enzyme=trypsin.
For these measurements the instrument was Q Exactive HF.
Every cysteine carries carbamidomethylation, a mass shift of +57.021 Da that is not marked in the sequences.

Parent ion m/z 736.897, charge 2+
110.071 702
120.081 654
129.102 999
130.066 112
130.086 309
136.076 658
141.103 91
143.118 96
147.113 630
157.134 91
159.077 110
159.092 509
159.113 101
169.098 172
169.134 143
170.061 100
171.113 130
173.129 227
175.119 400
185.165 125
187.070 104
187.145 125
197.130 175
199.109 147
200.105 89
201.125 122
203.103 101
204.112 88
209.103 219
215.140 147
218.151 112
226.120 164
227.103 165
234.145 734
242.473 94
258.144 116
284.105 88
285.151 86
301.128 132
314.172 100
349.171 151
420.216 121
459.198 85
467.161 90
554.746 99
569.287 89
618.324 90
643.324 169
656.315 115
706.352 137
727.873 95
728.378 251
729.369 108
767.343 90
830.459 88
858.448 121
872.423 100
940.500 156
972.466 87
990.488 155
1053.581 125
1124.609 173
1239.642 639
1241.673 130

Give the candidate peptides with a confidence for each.
WNVSRPSLLADSK (99%)

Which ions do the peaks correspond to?
129.102 (y1-H2O) | 130.086 (y1-NH3) | 147.113 (y1) | 159.092 (imm(W)) | 234.145 (y2) | 284.105 (b2-NH3) | 301.128 (b2) | 349.171 (y3) | 420.216 (y4) | 643.324 (b5) | 728.378 (p-NH3++) | 830.459 (y8) | 940.500 (b8) | 1053.581 (b9) | 1124.609 (b10) | 1239.642 (b11)

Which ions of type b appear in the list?
b2, b5, b8, b9, b10 and b11.

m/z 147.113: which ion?
Identity of m/z 147.113: y1 - the last residue (K), charge 1+.

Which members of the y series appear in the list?
y1, y2, y3, y4 and y8.